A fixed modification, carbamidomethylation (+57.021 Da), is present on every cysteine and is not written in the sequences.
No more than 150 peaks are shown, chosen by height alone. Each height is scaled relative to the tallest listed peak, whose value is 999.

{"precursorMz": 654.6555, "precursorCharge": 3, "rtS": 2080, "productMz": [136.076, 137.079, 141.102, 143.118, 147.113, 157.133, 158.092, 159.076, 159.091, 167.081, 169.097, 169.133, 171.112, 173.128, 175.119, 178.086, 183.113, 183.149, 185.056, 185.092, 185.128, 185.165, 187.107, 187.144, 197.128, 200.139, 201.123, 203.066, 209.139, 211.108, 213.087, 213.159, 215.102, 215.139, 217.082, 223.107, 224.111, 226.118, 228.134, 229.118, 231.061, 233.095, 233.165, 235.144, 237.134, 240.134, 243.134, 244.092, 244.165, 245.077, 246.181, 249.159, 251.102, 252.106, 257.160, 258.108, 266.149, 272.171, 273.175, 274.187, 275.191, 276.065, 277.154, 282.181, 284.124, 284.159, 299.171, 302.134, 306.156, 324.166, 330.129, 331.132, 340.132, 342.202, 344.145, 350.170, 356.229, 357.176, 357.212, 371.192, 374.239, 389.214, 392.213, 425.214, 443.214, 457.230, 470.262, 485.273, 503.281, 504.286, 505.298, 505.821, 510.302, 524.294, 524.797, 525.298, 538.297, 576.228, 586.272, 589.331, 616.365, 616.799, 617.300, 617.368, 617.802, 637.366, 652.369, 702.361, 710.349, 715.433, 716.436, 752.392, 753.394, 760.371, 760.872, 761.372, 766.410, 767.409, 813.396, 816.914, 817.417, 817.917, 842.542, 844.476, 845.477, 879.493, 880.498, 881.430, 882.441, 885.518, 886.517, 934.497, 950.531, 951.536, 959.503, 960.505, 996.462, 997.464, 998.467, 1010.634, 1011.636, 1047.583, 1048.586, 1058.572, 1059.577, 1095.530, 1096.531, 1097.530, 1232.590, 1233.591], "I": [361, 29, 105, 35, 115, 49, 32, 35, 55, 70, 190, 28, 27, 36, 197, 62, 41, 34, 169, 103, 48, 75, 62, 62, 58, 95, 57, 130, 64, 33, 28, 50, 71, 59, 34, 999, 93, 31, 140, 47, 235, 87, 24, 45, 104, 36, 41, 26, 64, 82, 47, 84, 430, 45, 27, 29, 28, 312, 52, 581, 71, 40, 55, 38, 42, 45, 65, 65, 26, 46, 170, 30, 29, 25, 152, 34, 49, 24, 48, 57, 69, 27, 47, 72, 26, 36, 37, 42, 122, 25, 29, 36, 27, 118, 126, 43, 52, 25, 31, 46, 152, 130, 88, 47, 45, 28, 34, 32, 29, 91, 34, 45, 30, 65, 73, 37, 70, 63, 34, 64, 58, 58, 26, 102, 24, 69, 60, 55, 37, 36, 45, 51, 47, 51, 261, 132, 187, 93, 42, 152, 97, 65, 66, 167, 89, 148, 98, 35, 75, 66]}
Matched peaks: 175.12 -> y1 +R, 274.19 -> y2 +V, 389.21 -> y3 +D, 589.33 -> y5 +SL, 752.39 -> y6 +Y, 881.43 -> y7 +E, 996.46 -> y8 +D, 1095.53 -> y9 +V, 1232.59 -> y10 +H, 616.80 -> y10(2+), 760.37 -> y13(2+) +TSV, 816.91 -> y14(2+) +L, 231.06 -> b2 +DD, 330.13 -> b3 +V, 443.21 -> b4 +L, 158.09 -> y1-NH3, 257.16 -> y2-NH3, 485.27 -> y4-NH3, 203.07 -> a2, 302.13 -> a3, 306.16 -> int SVH-H2O, 324.17 -> int SVH, 344.15 -> int VDE, 425.21 -> int TSVH, 136.08 -> Y immonium, 137.08 -> Y immonium iso1, 275.19 -> y2 iso1, 331.13 -> b3 iso1, 617.30 -> y10(2+) iso1, 617.80 -> y10(2+) iso2, 753.39 -> y6 iso1, 760.87 -> y13(2+) iso1, 761.37 -> y13(2+) iso2, 817.42 -> y14(2+) iso1, 817.92 -> y14(2+) iso2, 882.44 -> y7 iso1, 997.46 -> y8 iso1, 998.47 -> y8 iso2, 1096.53 -> y9 iso1, 1097.53 -> y9 iso2, 1233.59 -> y10 iso1
Rank 1: DDVLTSVHVDEYSLDVR [0.99]
Monoisotopic mass: 1960.9378 Da; Error: +3.5 ppm; Intensity explained: 32%; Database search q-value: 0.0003; Order not fixed by the main ion series: T5-V7, S13-L14

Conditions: Protein cleavage by trypsin. Acquisition: HCD on Q Exactive.